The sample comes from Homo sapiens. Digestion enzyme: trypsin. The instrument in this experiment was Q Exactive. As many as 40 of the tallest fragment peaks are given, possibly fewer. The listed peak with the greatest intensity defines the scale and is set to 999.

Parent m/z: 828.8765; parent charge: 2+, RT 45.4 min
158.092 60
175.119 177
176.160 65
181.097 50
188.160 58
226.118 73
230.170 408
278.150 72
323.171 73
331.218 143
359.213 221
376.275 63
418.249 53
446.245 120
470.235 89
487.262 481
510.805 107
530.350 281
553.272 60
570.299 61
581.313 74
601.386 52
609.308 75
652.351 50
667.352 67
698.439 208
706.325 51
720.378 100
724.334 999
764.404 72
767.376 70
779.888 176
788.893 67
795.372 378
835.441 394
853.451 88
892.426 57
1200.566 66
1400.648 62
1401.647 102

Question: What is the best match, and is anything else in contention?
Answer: [TMT6plex]-ESYDAPPT[Phospho]PSGAR (near certain)

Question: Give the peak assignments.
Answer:
724.33	b4
487.26	y5
230.17	whole tag
835.44	y9-H3PO4
795.37	b5
359.21	b1
175.12	y1
779.89	p-H3PO4++
331.22	a1
446.25	b2
470.24	y5-NH3
609.31	b3
581.31	a3
764.40	y8-H3PO4
767.38	a5
667.35	y7-H3PO4
1200.57	y12-H3PO4
570.30	y6-H3PO4
158.09	y1-NH3
892.43	b6
418.25	a2
706.33	b4-H2O

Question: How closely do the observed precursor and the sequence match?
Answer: Taking 828.8770 as the calculated m/z, the error equals -0.6 ppm.

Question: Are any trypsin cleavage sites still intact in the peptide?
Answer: There are none.